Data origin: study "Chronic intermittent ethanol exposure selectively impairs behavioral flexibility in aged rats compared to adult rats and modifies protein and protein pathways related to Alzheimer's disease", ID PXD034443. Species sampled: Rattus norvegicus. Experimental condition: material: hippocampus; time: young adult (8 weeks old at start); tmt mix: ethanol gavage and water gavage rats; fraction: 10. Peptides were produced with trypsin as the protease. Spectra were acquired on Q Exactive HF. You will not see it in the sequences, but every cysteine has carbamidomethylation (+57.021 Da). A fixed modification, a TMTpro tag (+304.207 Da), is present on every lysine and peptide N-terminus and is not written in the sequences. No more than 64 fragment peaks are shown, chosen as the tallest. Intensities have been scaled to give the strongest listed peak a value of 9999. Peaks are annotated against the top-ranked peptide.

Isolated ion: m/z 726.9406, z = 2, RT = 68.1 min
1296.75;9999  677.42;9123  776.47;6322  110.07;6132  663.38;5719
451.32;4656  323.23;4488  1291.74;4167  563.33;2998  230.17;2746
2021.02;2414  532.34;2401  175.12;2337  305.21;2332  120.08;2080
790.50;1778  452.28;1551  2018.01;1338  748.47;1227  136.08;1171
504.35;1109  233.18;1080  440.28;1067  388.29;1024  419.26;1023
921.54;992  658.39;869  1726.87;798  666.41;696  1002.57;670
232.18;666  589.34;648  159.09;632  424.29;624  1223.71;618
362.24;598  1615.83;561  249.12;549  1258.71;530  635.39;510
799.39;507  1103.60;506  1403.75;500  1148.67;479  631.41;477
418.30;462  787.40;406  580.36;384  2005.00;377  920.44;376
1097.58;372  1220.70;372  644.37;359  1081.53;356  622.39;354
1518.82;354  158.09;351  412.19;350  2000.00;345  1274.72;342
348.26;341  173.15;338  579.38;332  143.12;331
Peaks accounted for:
451.32 y1 +K
580.36 y2 +E
677.42 y3 +P
790.50 y4 +L
921.54 y5 +M
362.24 b1 +G
419.26 b2 +G
532.34 b3 +I
663.38 b4 +M
776.47 b5 +L
1002.57 b7 +PE
504.35 a3
635.39 a4
748.47 a5
305.21 intact tag
Candidates:
1. GGIMLPEK (0.99)
Modifications: only the fixed ones
Chemical formula: C53[13C]14H115N11[15N]4O17S
Precursor mass error: -0.0 ppm
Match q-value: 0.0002
Protein: 10 kDa heat shock protein, mitochondrial (Hspe1, P26772)